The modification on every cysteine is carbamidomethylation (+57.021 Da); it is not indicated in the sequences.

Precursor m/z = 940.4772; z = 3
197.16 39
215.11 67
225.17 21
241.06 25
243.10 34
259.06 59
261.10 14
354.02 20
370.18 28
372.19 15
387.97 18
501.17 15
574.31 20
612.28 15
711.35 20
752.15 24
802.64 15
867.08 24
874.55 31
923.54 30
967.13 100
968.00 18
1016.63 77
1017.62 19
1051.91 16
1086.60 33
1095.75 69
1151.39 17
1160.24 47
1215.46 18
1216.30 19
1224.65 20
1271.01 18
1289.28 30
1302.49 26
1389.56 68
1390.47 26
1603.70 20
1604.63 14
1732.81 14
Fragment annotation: 261.10 [y2 +NK], 574.31 [y5 +SIL], 711.35 [y6 +H], 874.55 [y7 +Y], 1086.60 [y9 +VL], 1302.49 [y11 +SE], 1389.56 [y12 +S], 752.15 [y13++ +I], 1603.70 [y14 +T], 802.64 [y14++], 1732.81 [y15 +E], 867.08 [y15++], 923.54 [y16++ +L], 967.13 [y17++ +S], 1016.63 [y18++ +V], 1051.91 [y19++ +A], 1095.75 [y20++ +S], 1160.24 [y21++ +E], 1224.65 [y22++ +E], 1289.28 [y23++ +E], 243.10 [b2 +EI], 372.19 [b3 +E], 501.17 [b4 +E], 225.17 [b2-H2O], 354.02 [b3-H2O], 612.28 [b5-H2O], 1271.01 [b23-H2O++], 215.11 [a2], 1151.39 [y21-H2O++ or y21-NH3++], 1390.47 [y12 isotope]
Likeliest peptide: EIEEESAVSLETISSEVLYHSILNK (prob. 99%)
Modifications: none | Molecular formula: C123H199N29O46 | Monoisotopic mass: 2818.4124 Da | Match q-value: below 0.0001 | Protein: Polysaccharide pyruvyl transferase CsaB (csaB, E8RK74) | Residues whose order the peaks leave open: E1-I2, S15-E16, V17-L18, S21-L23, N24-K25

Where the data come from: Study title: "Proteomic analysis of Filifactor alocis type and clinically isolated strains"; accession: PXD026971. organism=Filifactor alocis. Sample details: material: cells; medium: fastidious anaerobe agar; time: 3 days; extract: tryptic digest (PreOmics iST). The proteins were cleaved with trypsin. The instrument in this experiment was Orbitrap Fusion; ions were fragmented by HCD. Expect fragment mass errors of up to 0.5 m/z.